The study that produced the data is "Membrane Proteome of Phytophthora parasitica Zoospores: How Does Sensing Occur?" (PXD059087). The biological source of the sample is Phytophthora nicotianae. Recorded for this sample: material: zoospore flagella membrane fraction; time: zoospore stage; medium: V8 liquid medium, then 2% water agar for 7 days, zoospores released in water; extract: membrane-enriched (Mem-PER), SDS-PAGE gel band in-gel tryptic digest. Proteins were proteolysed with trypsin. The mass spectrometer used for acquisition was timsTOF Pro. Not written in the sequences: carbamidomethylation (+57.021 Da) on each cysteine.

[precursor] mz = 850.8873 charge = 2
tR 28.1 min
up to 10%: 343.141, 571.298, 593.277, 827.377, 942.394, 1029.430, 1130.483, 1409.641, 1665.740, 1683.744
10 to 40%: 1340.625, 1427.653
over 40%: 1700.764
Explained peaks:
ion	m/z
y5	593.277
y7 +SF	827.377
y8 +D	942.394
y9 +S	1029.430
y10 +T	1130.483
y12 +PL	1340.625
y13 +S	1427.653
b5	571.298
y13-H2O	1409.641
b3-H2O	343.141
precursor	1700.764
Peptide: WSSPLTSDSFAQCSK
P(correct): 99%
Modified residues: only the fixed ones
Chemical formula: C73H109N19O26S
Precursor mass error: +5.2 ppm
Matched intensity: 95%
Backbone bonds with an ion: 7 of 14
Stretches of unproven order: W1-S2, P4-L5, S9-F10, A11-K15